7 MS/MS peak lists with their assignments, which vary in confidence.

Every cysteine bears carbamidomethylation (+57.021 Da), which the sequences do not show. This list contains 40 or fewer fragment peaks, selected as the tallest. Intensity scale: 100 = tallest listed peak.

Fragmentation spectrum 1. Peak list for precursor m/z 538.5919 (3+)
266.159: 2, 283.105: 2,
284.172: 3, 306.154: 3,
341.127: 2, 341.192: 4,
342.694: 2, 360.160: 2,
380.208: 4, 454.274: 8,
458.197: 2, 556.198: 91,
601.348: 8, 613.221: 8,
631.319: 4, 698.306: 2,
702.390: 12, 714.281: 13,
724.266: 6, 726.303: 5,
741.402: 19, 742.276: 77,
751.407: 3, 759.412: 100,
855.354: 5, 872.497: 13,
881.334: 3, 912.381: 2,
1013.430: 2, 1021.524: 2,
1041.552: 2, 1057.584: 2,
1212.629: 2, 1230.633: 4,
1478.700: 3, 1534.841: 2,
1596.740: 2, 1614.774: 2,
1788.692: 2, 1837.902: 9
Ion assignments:
y2 +HK 284.172
y3 +G 341.192
y4 +L 454.274
y5 +F 601.348
y6 +T 702.390
y7 +G 759.412
y7++ 380.208
y8 +I 872.497
y11 +GDW 1230.633
b6 556.198
b7 +W 742.276
b8 +I 855.354
b9 +G 912.381
b10 +T 1013.430
y2-H2O 266.159
y6-H2O++ 342.694
y7-H2O 741.402
y9-NH3 1041.552
b3-H2O 283.105
b7-H2O 724.266
a7 714.281
Interpretation: QGDT[-18.0106]GDWIGTFLGHK [low, 45%]; else QGD[-18.0106]TGDWIGTFLGHK [very low, 30%]; else QGDTGD[-18.0106]WIGTFLGHK [very low, 10%]
Localization is not certain.

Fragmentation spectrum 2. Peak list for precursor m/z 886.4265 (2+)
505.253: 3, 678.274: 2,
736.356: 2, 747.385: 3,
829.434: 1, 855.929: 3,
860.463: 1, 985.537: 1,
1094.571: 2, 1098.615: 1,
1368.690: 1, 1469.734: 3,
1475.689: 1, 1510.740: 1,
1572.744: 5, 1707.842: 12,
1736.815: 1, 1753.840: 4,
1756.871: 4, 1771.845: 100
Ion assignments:
y4 505.253
y6 +LE 747.385
y7 +L 860.463
y9 +PH 1094.571
y12++ +TM[+15.9949]E 736.356
y13 +T 1572.744
b6 678.274
precursor 1771.845
Interpretation: AQTTM[+15.9949]EPHLLEACVR [fairly high, 90%]
Elemental formula: C73H122N22O25S2
Precursor mass error: -0.5 ppm

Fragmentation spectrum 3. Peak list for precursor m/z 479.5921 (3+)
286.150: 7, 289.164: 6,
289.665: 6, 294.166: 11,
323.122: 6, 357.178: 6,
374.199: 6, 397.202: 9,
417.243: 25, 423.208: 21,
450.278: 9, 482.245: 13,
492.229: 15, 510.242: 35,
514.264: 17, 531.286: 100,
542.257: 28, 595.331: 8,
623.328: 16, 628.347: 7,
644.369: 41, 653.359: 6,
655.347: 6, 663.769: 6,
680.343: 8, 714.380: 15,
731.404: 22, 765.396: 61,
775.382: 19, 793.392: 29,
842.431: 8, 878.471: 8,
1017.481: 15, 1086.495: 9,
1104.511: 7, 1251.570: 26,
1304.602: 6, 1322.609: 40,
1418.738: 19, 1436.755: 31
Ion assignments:
y3 +LER 417.243
y4 +N 531.286
y5 +L 644.369
y6 +S 731.404
b2 +RH 294.166
b3 +E 423.208
b4 +S 510.242
b5 +L 623.328
b7 +T[-18.0106]S 793.392
b7++ 397.202
y2-H2O 286.150
y4-NH3 514.264
y6-NH3 714.380
b4-H2O 492.229
b7-H2O 775.382
a4 482.245
a5 595.331
a7 765.396
precursor 1436.755
internal-NLE 357.178
Interpretation: RHESLT[-18.0106]SLNLER [fairly high, 85%]
Elemental formula: C60H101N21O20
Precursor mass error: +0.9 ppm

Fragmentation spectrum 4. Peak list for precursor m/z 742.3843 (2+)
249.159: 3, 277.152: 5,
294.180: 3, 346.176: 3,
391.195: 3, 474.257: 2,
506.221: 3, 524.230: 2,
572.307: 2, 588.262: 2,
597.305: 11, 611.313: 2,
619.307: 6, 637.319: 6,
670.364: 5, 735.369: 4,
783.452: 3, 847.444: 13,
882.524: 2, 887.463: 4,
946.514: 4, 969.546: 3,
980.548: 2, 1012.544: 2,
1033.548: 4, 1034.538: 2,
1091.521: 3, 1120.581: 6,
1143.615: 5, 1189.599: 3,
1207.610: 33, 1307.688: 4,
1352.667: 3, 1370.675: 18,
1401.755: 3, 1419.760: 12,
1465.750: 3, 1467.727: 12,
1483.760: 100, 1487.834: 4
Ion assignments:
y2 +FK 294.180
y5 +GM[+15.9949]V 597.305
y7 +LH 847.444
y8 +V 946.514
y9 +S 1033.548
y10 +S 1120.581
y11 +S 1207.610
y12 +Y 1370.675
b2 +IY 277.152
b6 637.319
b8 +LH 887.463
b10 +GM[+15.9949] 1091.521
y6-CH4SO 670.364
y7-CH4SO 783.452
y9-CH4SO 969.546
y11-CH4SO 1143.615
y11-H2O 1189.599
y12-H2O 1352.667
b3-H2O 346.176
b6-H2O 619.307
a2 249.159
precursor 1483.760
Interpretation: IYSSSVLHGM[+15.9949]VFK [high, 99%]
Elemental formula: C68H106N16O19S
Precursor mass error: -0.0 ppm

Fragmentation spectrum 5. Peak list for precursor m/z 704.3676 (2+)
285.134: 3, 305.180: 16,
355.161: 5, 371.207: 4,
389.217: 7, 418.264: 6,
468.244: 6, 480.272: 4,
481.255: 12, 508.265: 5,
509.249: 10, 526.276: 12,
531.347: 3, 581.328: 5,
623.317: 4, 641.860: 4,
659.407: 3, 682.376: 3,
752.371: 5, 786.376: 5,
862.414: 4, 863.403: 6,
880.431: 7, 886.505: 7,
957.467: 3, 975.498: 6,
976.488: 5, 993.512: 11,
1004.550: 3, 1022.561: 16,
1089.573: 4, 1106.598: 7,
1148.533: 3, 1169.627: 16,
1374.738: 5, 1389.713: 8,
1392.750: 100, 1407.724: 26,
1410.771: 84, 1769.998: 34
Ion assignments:
y8 957.467
b6 623.317
b7 +Y 786.376
b10 +YQA 1148.533
precursor 1407.724
Interpretation: HSLLGDYYQAIK [medium, 70%]

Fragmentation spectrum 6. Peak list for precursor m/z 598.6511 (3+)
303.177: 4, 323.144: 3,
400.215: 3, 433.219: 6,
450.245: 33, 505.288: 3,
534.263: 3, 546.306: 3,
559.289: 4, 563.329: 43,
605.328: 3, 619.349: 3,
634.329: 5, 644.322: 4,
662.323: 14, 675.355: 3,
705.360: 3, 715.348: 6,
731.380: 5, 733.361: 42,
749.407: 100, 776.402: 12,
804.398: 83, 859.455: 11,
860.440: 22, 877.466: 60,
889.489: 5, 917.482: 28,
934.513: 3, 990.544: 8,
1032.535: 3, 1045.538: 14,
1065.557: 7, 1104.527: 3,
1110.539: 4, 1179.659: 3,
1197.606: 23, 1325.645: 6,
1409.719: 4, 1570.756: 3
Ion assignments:
y2 +QR 303.177
y3 +F 450.245
y4 +L 563.329
y5 +W 749.407
y6 +Q 877.466
y7 +L 990.544
b4 323.144
b7 +PLE 662.323
b8 +A 733.361
b9 +A 804.398
b10 +L 917.482
b11 +Q 1045.538
y3-NH3 433.219
y4-NH3 546.306
y6-NH3 860.440
b8-H2O 715.348
a7 634.329
a9 776.402
a10 889.489
Interpretation: GAHGPLEAALQWLFQR [high, 99%]
Elemental formula: C83H124N24O21
Precursor mass error: -3.2 ppm

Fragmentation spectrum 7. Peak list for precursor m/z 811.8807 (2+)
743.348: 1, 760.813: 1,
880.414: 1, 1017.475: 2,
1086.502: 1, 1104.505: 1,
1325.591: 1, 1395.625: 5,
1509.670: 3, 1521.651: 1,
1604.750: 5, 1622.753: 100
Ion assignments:
y7 880.414
y8 +H 1017.475
y9 +S 1104.505
y12 +AGY 1395.625
y13 +N 1509.670
b7 743.348
y9-H2O 1086.502
precursor 1622.753
Interpretation: LNAGYSHTTTEWSR [fairly high, 90%]
Elemental formula: C70H103N21O24
Precursor mass error: -1.0 ppm

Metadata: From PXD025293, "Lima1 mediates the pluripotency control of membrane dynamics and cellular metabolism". The biological material was derived from Mus musculus. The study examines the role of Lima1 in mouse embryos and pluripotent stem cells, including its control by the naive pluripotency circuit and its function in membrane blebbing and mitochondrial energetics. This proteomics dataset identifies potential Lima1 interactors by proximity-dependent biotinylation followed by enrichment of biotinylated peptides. Proteolysis: trypsin. MS/MS acquired on timsTOF Pro. Where isotope peaks gave a fragment's charge, it was converted to its singly charged m/z.